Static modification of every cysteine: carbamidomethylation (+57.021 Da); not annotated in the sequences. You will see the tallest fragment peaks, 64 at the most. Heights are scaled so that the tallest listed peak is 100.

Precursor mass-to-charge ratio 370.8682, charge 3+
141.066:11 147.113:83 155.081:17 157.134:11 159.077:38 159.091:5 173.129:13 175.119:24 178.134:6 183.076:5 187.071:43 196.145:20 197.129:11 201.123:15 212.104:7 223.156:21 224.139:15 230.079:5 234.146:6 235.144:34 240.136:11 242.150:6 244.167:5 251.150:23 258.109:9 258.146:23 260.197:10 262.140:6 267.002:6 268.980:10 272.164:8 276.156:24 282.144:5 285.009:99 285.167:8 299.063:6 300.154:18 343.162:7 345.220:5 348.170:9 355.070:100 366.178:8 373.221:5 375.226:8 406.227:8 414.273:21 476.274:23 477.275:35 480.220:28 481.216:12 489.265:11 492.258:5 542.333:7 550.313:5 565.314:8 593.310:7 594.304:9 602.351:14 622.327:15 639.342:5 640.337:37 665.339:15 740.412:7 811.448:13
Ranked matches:
1. DAIAGRPPADK: 95%
Mods: none | Formula: C47H79N15O16 | Monoisotopic mass: 1109.5829 Da | Mass error: -0.1 ppm | Bond coverage: 5 of 10 | Observed mass: 1109.583 Da | Stretches of unproven order: D1-A2, G5-A9
Annotation: 147.11 y1, 262.14 y2, 740.41 y7, 811.45 y8, 406.23 y8^2+, 187.07 b2, 300.15 b3, 282.14 b3-H2O, 159.08 a2, 272.16 a3, 242.15 int(IAG), 285.17 int(AGR)

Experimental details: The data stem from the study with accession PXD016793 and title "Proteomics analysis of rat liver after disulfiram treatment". This one is from Rattus norvegicus. Conditions of this sample: strain: Sprague-Dawley; material: liver; treatment: disulfiram; dose: 100 mg/kg body weight; medium: standard diet; time: 12 weeks. The digestion used trypsin. Acquisition details: instrument Q Exactive, fragmentation HCD.